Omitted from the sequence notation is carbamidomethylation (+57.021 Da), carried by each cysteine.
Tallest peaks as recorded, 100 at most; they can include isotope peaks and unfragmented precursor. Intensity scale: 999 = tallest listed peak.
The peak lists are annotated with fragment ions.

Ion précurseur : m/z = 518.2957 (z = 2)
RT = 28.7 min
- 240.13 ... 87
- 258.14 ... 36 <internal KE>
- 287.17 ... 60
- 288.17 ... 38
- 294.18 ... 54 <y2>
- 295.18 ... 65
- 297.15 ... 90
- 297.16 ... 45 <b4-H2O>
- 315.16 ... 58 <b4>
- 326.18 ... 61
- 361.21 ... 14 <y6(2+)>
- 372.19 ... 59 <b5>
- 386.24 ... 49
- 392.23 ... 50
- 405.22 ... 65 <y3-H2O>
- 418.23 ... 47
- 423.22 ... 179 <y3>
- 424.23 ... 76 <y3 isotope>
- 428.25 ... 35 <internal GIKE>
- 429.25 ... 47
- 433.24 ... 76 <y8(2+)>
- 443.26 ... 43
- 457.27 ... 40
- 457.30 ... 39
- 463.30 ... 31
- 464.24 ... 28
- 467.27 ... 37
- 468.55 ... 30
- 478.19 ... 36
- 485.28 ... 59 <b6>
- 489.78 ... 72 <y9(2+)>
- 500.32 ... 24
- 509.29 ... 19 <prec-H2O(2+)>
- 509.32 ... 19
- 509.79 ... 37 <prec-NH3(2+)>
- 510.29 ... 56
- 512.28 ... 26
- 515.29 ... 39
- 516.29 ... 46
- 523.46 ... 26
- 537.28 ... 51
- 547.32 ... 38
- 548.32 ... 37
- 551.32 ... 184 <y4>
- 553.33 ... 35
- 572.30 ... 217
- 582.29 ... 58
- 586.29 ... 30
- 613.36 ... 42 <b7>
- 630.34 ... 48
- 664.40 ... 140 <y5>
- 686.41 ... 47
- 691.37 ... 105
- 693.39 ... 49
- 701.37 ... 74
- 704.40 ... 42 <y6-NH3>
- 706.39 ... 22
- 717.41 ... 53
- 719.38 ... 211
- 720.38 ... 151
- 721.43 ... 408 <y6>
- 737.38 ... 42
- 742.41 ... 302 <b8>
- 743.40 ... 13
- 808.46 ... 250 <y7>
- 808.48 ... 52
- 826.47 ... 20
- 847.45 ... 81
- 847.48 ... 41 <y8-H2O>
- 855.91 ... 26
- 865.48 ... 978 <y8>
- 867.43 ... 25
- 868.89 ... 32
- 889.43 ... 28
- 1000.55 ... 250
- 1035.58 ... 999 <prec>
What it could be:
1. GLGSGIKEFK 0.99
Molecular formula: C47H78N12O14; Bonds covered: 8 of 9; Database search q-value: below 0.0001; Order taken from the database: F9-K10

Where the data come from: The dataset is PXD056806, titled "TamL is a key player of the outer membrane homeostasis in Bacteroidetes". Sample from Flavobacterium johnsoniae. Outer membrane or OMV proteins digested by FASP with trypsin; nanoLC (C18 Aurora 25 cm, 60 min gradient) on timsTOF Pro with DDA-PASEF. Experimental condition: medium: CYE medium. Protease for the digest: trypsin. MS used: timsTOF Pro.